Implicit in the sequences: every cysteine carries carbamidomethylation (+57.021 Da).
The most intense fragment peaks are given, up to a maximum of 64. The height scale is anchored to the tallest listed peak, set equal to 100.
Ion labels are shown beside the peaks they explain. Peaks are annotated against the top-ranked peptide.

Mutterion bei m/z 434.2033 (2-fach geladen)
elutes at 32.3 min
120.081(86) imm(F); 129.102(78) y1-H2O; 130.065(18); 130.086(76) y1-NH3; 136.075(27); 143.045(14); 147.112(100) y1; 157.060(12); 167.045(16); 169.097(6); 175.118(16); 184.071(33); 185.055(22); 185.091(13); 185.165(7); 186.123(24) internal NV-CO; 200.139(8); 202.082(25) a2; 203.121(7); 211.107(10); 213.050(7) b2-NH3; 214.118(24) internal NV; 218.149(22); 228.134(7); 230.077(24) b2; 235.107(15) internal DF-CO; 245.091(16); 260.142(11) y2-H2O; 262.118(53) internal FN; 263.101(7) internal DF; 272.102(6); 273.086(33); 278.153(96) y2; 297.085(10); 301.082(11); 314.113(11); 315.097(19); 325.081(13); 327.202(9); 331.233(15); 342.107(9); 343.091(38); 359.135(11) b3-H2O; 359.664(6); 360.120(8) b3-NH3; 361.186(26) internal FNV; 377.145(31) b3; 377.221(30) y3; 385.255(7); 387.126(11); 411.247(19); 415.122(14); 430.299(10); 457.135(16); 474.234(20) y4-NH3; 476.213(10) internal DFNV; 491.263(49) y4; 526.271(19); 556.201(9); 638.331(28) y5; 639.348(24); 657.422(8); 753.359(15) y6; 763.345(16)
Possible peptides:
1. NDFNVMK, 99%
Elemental formula: C37H58N10O12S
Calculated mass: 866.3956 Da
Mass error: -4.1 ppm
Share of listed intensity explained: 59%
Backbone bonds with an ion: 6 of 6
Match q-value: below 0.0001
Protein: Piwi-like protein 1 (Piwil1, Q9JMB7)
Protein positions: 399-405
Protein's organism: Mus musculus
Measured neutral mass: 866.392 Da
Order not shown by the fragments: none

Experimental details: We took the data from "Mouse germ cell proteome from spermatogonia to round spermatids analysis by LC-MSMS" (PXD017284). Species sampled: Mus musculus. Sample conditions: material: male germ cells; time: round spermatids; fraction: fraction 1. The proteins had been digested by trypsin. The spectra come from Q Exactive HF, and fragmentation was by HCD.